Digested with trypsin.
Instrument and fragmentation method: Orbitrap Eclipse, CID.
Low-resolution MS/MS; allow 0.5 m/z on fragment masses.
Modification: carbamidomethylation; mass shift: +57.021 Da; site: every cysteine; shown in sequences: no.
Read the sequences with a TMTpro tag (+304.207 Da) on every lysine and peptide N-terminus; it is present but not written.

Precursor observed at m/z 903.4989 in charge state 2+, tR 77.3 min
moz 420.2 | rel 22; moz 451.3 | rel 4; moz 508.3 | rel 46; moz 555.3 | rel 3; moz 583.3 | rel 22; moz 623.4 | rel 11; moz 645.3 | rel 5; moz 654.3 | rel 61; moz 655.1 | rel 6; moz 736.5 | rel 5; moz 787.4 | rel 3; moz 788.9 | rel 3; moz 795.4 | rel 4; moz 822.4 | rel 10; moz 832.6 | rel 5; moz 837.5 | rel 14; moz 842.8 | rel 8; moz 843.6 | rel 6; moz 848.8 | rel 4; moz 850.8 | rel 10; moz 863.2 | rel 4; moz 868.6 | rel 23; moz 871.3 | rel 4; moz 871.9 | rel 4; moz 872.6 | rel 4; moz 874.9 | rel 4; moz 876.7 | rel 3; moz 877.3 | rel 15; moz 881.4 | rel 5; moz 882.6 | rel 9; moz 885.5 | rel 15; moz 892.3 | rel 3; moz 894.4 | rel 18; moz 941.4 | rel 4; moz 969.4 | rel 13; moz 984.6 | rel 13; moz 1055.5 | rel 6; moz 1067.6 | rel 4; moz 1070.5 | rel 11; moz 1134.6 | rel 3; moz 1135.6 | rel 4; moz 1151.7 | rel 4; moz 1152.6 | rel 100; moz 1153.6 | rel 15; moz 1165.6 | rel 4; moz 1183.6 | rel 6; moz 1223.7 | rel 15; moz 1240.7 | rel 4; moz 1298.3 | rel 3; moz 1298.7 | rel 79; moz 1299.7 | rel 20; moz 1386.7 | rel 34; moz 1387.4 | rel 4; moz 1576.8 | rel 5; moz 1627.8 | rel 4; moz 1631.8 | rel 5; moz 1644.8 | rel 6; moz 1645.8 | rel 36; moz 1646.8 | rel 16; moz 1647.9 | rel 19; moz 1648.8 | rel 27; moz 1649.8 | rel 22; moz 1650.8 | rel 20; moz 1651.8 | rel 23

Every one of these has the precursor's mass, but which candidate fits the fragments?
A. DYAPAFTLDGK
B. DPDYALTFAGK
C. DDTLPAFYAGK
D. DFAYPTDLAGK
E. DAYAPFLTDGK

DYAPAFTLDGK, candidate A.

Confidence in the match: very high, 99%
Annotation:
m/z 420.2: b1
m/z 451.3: y1
m/z 508.3: y2
m/z 555.3: a2
m/z 583.3: b2
m/z 623.4: y3
m/z 654.3: b3
m/z 655.1: b3 13C
m/z 736.5: y4
m/z 822.4: b5
m/z 837.5: y5
m/z 894.4: p-H2O++
m/z 941.4: a6
m/z 969.4: b6
m/z 984.6: y6
m/z 1055.5: y7
m/z 1070.5: b7
m/z 1134.6: y8-H2O
m/z 1135.6: y8-NH3
m/z 1152.6: y8
m/z 1153.6: y8 13C
m/z 1165.6: b8-H2O
m/z 1183.6: b8
m/z 1223.7: y9
m/z 1298.7: b9
m/z 1299.7: b9 13C
m/z 1386.7: y10